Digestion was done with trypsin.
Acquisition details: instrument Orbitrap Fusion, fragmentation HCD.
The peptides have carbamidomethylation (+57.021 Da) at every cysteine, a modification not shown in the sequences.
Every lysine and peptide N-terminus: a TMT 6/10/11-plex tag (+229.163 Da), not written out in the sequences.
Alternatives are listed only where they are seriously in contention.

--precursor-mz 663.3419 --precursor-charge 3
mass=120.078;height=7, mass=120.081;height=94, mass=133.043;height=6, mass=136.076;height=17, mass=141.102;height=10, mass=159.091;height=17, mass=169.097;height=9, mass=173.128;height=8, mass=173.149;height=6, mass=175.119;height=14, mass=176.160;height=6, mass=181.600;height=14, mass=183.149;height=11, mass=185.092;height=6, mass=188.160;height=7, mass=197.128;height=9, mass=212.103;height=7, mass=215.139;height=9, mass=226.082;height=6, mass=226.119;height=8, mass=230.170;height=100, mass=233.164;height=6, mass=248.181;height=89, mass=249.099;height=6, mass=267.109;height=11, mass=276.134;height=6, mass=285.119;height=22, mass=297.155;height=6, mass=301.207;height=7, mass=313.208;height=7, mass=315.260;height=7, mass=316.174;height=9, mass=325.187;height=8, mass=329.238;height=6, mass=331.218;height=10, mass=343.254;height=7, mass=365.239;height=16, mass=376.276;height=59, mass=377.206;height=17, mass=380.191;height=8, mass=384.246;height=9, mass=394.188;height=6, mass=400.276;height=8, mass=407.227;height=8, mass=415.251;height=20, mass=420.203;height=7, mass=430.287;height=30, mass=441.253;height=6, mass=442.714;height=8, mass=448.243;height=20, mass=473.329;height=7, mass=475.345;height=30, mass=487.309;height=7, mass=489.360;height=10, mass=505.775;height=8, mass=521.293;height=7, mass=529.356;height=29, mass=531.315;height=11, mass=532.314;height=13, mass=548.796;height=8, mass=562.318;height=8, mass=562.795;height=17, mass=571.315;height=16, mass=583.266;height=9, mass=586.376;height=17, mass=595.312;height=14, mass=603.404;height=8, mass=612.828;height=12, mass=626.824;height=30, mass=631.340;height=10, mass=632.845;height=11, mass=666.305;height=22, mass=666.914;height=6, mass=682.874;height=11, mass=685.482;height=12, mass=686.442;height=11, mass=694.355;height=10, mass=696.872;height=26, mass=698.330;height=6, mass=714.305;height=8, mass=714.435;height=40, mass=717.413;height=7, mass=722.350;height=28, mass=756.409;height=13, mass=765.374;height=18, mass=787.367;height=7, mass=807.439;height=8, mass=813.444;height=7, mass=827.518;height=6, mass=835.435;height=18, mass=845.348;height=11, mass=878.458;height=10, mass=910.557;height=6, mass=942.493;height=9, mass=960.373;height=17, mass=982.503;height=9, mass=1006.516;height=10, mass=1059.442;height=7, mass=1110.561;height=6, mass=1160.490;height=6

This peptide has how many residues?
Peptide length = 15 residues.

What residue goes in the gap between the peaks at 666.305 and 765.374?
With a residue mass of 99.068, valine (V) matches the gap of 99.069.

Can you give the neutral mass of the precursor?
The calculation (m/z − 1.00728) × 3 returns 1987.004 Da.

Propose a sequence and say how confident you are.
GQFCIFQLVSTESSR
Estimated confidence: 99%
Next best: none in contention

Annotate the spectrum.
120.081 imm. F; 133.043 imm. C(cam); 175.119 y1; 230.170 intact tag; 415.251 b2; 562.318 b3; 666.305 y6; 694.355 a4; 722.350 b4; 765.374 y7; 807.439 a5; 835.435 b5; 878.458 y8; 982.503 b6; 1006.516 y9; 1110.561 b7
Probably mixed in: TVVGQITVDMMYGGMR (3+, m/z 663.01): 420.203 y4; 430.287 b2; 529.356 b3; 583.266 y5; 586.376 b4; 714.305 y6; 714.435 b5; 827.518 b6; 845.348 y7; 960.373 y8; 1059.442 y9; 1160.490 y10